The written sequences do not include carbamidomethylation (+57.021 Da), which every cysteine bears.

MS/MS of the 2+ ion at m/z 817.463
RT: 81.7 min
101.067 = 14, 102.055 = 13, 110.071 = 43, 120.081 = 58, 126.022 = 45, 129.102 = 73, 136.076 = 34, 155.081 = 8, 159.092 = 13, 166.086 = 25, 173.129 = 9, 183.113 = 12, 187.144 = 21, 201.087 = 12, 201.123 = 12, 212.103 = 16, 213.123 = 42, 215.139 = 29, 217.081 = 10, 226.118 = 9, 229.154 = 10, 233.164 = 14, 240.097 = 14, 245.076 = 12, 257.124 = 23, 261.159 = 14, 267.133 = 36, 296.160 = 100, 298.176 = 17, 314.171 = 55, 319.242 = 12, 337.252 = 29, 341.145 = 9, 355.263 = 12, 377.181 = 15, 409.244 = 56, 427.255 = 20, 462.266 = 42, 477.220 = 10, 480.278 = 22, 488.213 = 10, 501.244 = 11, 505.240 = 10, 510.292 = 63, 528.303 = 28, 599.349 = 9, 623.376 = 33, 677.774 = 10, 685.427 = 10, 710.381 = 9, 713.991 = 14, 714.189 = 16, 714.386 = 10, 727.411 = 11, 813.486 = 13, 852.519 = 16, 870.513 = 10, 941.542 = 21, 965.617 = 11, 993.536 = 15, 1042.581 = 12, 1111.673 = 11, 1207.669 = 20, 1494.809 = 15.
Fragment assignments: 120.08: Imm-F | 166.09: y1+ | 173.13: internal VT-CO | 183.11: internal VT-H2O | 187.14: internal TI-CO | 201.12: internal VT | 213.12: b2+ | 215.14: internal TI | 257.12: internal QQ | 267.13: y2+ | 296.16: b3-H2O+ | 314.17: b3+ | 377.18: y3-H2O+ | 409.24: b4-H2O+ | 427.26: b4+ | 505.24: y4-H2O+ | 510.29: b5-H2O+ | 528.30: b5+ | 623.38: b6-H2O+ | 852.52: b8-H2O+ | 993.54: y8+ | 1111.67: b10+ | 1207.67: y10+
Best candidate: (+42.01)-AVTITLKTLQQQTF
Match confidence: 99%
Modified residues: acetylation on the N-terminus
Elemental formula: C74H124N18O23
Calculated mass: 1632.9087 Da
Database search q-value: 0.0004
Protein match: UV excision repair protein RAD23 homolog A (Rad23a, P54726)
Protein positions: 2-15
Species: Mus musculus
Neutral mass: 1632.911 Da
Residues the ladder does not order: A1-V2, K7-Q10

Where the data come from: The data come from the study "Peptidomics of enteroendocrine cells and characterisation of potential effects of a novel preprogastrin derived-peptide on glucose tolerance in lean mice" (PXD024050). The sample was obtained from Mus musculus. Enzyme: none (no digestion step). Note that the instrument was Q Exactive.